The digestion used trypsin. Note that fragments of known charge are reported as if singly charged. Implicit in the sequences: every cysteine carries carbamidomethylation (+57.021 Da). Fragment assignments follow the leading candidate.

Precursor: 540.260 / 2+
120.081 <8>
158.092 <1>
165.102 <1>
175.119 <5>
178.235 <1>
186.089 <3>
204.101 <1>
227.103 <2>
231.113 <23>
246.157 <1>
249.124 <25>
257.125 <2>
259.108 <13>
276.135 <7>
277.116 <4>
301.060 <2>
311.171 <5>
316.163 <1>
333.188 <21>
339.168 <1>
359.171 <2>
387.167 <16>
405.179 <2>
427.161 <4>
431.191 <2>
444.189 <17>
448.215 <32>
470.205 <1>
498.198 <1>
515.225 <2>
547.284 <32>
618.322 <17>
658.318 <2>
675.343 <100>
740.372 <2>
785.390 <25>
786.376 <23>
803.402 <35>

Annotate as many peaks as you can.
[(675.34, "y7"), (803.40, "y8"), (448.22, "y4"), (547.28, "y5"), (785.39, "y8-H2O"), (249.12, "a2"), (786.38, "y8-NH3"), (333.19, "y3"), (444.19, "b4-H2O"), (618.32, "y6"), (387.17, "b3-H2O"), (259.11, "b2-H2O"), (120.08, "imm. F"), (276.14, "int. FQ"), (175.12, "y1"), (277.12, "b2"), (186.09, "int. QG"), (515.23, "b5-H2O"), (405.18, "b3"), (431.19, "y4-NH3"), (658.32, "y7-NH3"), (257.13, "int. QGA"), (246.16, "y2"), (158.09, "y1-NH3"), (316.16, "y3-NH3")]

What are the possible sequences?
* EFQGAVDSAR (prob. 0.99)

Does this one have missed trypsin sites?
None present.